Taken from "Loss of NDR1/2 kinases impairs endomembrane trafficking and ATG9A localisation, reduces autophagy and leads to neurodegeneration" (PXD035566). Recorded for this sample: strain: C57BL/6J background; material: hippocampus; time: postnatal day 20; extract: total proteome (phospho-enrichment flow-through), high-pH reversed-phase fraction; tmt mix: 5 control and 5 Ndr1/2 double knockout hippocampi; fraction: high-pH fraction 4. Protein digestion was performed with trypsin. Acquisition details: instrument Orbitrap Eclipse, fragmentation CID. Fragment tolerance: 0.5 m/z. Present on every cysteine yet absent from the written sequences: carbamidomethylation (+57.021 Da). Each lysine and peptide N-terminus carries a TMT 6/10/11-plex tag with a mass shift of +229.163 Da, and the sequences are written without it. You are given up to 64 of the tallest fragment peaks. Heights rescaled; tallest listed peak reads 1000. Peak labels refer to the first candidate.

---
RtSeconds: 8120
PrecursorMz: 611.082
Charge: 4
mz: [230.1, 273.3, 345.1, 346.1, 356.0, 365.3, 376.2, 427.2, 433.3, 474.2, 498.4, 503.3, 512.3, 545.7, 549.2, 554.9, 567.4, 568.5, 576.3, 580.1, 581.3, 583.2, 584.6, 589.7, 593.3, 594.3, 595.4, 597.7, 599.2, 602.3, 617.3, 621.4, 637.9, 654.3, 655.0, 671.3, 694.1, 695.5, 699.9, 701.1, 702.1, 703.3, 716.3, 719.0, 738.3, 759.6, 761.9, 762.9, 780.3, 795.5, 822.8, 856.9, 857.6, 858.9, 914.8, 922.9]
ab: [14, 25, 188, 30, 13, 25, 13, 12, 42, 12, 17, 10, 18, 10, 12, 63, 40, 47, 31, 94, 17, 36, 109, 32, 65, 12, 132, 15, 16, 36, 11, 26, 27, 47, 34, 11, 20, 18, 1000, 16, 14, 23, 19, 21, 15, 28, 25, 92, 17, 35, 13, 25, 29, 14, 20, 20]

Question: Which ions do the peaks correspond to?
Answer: y(2) (433.3), y(3) (580.1), y(8)^2 (589.7), y(9)^2 (654.3), y(10)^2 (719.0), y(12)^2 (856.9), y(15)^3 (699.9), b(1) (345.1), b(4)^2 (365.3)

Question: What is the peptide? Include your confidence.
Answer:
  DIRDYLEERLEAEFGK	0.99

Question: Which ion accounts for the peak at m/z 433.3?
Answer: The peak at m/z 433.3 comes from y(2), that is, the last 2 residues (GK), charge 1+.

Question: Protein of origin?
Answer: Selenocysteine lyase (Scly, Q9JLI6), residues 313 to 328.

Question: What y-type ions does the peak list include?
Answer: y2, y3, y8, y9, y10, y12 and y15.